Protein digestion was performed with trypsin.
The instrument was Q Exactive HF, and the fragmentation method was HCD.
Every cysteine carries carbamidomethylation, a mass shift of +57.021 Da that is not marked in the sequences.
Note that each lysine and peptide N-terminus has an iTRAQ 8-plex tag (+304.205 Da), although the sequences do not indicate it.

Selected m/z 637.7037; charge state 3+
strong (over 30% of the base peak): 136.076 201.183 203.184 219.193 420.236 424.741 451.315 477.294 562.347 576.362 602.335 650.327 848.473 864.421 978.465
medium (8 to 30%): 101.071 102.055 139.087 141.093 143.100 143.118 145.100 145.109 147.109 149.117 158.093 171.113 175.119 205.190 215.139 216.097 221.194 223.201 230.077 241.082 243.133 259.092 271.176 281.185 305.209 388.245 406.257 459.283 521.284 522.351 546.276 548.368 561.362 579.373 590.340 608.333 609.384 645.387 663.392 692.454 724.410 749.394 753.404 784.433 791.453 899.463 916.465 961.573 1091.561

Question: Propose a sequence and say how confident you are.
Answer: TAVSQGLEELQK
ID confidence: secure, 99%

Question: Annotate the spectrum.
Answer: 101.071 immonium Q; 102.055 immonium E; 305.209 whole tag; 406.257 b(1); 451.315 y(1); 459.283 b(2)-H2O; 477.294 b(2); 548.368 a(3); 561.362 y(2)-H2O; 562.347 y(2)-NH3; 576.362 b(3); 579.373 y(2); 645.387 b(4)-H2O; 663.392 b(4); 692.454 y(3); 791.453 b(5); 848.473 b(6)

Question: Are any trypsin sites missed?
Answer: It has none.

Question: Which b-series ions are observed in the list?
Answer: b1, b2, b3, b4, b5 and b6.

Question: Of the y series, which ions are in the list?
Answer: y1, y2 and y3.

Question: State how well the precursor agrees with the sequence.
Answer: Referenced to the computed m/z of 637.7051, the error is -2.2 ppm.